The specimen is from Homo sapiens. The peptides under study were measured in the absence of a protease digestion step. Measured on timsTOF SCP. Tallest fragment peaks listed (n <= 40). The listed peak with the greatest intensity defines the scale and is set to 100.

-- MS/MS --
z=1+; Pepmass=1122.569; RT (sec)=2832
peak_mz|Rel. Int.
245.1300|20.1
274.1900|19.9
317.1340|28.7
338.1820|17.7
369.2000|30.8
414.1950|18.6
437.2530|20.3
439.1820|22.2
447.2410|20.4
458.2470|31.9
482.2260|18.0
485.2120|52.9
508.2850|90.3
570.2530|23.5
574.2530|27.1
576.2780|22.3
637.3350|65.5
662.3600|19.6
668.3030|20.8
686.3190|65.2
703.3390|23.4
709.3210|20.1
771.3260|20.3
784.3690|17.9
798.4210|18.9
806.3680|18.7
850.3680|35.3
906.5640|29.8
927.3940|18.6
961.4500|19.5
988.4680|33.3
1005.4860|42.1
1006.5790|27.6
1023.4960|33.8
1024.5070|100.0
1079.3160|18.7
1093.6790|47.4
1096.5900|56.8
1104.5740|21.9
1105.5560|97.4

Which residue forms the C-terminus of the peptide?
Valine, i.e. V.

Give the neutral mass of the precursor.
It comes to 1121.562 Da, via (m/z − 1.00728) × 1.

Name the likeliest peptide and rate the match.
1. GLWEEAYRV: very high

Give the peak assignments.
y2 274.1900 | y3 437.2530 | y5 637.3350 | b6 686.3190 | b8 1005.4860 | b6-H2O 668.3030 | b8-NH3 988.4680

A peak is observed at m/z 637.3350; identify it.
m/z 637.3350 is y5: the last 5 residues (EAYRV), charge 1+.

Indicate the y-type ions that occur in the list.
y2, y3 and y5.

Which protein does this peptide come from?
Intraflagellar transport protein 172 homolog (IFT172, Q9UG01), residues 1069 to 1077.

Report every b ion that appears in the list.
b6 and b8.